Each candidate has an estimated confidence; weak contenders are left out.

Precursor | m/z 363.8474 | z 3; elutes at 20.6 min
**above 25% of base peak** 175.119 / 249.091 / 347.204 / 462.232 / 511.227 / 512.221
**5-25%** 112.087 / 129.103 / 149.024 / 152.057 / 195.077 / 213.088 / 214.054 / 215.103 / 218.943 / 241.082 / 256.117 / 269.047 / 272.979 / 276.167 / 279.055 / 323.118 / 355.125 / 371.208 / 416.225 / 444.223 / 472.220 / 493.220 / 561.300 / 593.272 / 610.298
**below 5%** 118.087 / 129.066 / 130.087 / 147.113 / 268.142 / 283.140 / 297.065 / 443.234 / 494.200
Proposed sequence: EENRVDATR (very strong)
Mods: none
Calculated mass: 1088.5210 Da
Mass error: -0.6 ppm
Cleavages seen: 6 of 8
Observed mass: 1088.520 Da
Explained peaks: y3 347.204; y4 462.232; b4-H2O 511.227; y1 175.119; b2-H2O 241.082; y2 276.167; b3-H2O 355.125; imm(R-NH3) 112.087; y4-H2O 444.223; y5 561.300; internal VD 215.103; b4-H2O^2+ 256.117; y7^2+ 416.225; internal RVD 371.208; b5-H2O 610.298

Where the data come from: Organism: Homo sapiens. Cleavage enzyme: trypsin. Frag. method: HCD.